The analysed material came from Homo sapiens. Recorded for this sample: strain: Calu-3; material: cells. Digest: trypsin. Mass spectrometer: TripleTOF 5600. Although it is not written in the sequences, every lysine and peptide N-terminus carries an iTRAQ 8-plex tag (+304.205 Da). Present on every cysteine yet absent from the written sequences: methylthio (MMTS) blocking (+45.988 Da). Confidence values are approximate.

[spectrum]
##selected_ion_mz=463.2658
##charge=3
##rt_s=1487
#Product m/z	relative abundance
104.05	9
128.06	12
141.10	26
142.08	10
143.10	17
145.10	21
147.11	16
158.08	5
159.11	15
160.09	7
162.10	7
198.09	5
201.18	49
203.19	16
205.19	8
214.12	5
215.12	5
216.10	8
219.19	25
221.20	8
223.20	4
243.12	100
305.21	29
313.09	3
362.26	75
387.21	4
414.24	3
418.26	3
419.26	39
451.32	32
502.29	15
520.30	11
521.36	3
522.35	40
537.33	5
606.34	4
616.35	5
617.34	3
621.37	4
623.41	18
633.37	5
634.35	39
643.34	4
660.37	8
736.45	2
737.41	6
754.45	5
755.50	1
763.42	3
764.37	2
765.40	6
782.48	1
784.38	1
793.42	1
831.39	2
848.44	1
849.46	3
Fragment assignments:
- Imm-M, 104.05
- tag ion, 305.21
- b1, 419.26
- y1, 451.32
- b2-H2O, 502.29
- b2, 520.30
- y2, 522.35
- a3, 606.34
- y3, 623.41
- b3, 634.35
- y4-H2O, 736.45
- y4-NH3, 737.41
- y4, 754.45
- b4, 765.40
- b5-H2O, 848.44
Likeliest peptide: NTNMTAK
Chance of being right: 0.99
Calculated mass: 1386.7751 Da
Precursor error: +0.4 ppm
Share of listed intensity explained: 34%
Bonds covered: 6 of 6
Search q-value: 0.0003
Observed mass: 1386.776 Da
Order taken from the database: none